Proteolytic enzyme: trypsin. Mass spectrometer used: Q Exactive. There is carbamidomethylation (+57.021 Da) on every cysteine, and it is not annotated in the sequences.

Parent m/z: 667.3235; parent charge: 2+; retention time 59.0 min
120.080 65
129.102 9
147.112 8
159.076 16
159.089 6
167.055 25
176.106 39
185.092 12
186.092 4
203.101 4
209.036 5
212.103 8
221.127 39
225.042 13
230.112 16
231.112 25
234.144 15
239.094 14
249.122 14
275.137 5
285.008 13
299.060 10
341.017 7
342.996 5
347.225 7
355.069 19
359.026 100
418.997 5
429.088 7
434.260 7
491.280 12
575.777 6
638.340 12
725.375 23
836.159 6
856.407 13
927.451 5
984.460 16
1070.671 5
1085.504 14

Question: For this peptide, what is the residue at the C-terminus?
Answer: Lysine (K).

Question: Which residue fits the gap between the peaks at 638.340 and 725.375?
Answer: Between the peaks lies a gap of 87.035, matching serine (S), for which the residue mass is 87.032.

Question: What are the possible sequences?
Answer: FTTGAMSFGSISK (0.99)

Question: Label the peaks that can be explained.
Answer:
y1 +K 147.112
y2 +S 234.144
y3 +I 347.225
y4 +S 434.260
y5 +G 491.280
y6 +F 638.340
y7 +S 725.375
y8 +M 856.407
y9 +A 927.451
y10 +G 984.460
y11 +T 1085.504
b2 +FT 249.122
y1-H2O 129.102
b2-H2O 231.112
a2 221.127
internal TGA-H2O 212.103
internal TGA 230.112
Imm-F 120.080

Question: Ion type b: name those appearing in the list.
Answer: b2.

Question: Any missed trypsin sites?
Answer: No site was missed.

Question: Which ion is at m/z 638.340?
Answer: m/z 638.340 corresponds to y6, i.e. the last 6 residues (FGSISK), charge 1+.

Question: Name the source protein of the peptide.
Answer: Glutamate synthase [NADPH] large chain (gltB, A0A0K2GHL8), residues 880 to 892.